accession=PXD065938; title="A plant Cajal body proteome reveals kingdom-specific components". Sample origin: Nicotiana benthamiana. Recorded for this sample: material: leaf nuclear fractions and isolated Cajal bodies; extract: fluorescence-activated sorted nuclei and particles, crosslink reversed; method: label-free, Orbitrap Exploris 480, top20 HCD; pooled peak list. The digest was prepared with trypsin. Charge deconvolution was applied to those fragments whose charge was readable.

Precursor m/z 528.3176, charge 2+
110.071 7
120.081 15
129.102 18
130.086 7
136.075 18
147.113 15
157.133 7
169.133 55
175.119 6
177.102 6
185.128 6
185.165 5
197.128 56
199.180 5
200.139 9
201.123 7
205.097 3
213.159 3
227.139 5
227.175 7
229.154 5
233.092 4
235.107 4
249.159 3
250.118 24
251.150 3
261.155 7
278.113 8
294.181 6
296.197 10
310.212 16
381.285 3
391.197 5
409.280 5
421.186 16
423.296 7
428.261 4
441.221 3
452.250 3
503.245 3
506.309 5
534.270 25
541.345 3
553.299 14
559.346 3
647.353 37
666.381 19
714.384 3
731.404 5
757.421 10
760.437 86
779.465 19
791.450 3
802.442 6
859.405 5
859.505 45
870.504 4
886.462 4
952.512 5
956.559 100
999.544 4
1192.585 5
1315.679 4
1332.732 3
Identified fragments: 147.113 is y1 +K; 261.155 is y2 +N; 421.186 is y3 +C[+57.0215]; 534.270 is y4 +L; 647.353 is y5 +L; 760.437 is y6 +L; 859.505 is y7 +V; 956.559 is y8 +P; 197.128 is b2 +VP; 296.197 is b3 +V; 409.280 is b4 +L; 129.102 is y1-18; 130.086 is y1-17; 169.133 is a2; 381.285 is a4; 185.165 is internal VL-28; 199.180 is internal LL-28; 213.159 is internal VL; 227.175 is internal LL; 310.212 is internal PVL; 423.296 is internal PVLL
Rank 1: VPVLLLC[+57.0215]NK
Confidence in the match: 99%
Could also be: none
Modifications: carbamidomethylation on C7
Calculated mass: 1054.6209 Da
Precursor mass error: -0.2 ppm
Share of listed intensity explained: 65%
Cleavages seen: 8 of 8
Residues the ladder does not order: none